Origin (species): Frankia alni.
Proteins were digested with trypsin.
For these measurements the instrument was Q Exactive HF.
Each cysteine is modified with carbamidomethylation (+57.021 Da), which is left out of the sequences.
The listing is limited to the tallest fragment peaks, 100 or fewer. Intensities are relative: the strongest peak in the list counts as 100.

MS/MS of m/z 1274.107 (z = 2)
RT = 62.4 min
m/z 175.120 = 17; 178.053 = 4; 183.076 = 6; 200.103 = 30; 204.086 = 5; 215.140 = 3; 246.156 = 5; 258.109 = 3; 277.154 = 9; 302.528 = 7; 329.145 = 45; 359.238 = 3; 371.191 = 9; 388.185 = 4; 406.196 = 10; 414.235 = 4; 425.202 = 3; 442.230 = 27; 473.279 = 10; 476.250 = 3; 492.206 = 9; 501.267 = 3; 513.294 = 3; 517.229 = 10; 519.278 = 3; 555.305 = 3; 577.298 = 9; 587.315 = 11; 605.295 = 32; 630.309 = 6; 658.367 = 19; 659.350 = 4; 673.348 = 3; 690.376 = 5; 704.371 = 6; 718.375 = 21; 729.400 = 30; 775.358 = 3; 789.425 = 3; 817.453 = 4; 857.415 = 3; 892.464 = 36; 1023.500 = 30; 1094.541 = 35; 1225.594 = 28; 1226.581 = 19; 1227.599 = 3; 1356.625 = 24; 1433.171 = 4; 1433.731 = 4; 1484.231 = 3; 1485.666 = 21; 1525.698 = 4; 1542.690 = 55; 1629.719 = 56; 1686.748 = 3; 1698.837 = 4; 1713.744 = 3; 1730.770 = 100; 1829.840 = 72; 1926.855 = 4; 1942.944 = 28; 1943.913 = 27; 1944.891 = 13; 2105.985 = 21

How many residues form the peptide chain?
Residue count: 23.

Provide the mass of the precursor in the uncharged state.
A neutral mass of 2546.199 Da follows from (m/z − 1.00728) × 2.

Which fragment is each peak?
175.12 -> y1; 246.16 -> y2; 359.24 -> y3; 473.28 -> y4; 658.37 -> y6; 729.40 -> y7; 892.46 -> y8; 1023.50 -> y9; 1094.54 -> y10; 1225.59 -> y11; 1356.63 -> y12; 1485.67 -> y13; 1542.69 -> y14; 1629.72 -> y15; 1730.77 -> y16; 1829.84 -> y17; 1942.94 -> y18; 2105.99 -> y19; 200.10 -> b2; 329.15 -> b3; 442.23 -> b4; 605.30 -> b5; 718.38 -> b6; 817.45 -> b7; 1713.74 -> y16-NH3; 183.08 -> b2-NH3; 425.20 -> b4-NH3; 414.24 -> a4; 577.30 -> a5; 258.11 -> internal QE; 277.15 -> internal IY; 371.19 -> internal QEI; 388.19 -> internal EIY-H2O; 406.20 -> internal EIY; 519.28 -> internal EIYI

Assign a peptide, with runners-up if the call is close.
AQEIYIVTSGEMMAMYAANNIAR
Est. probability: 0.99
Could also be: nothing close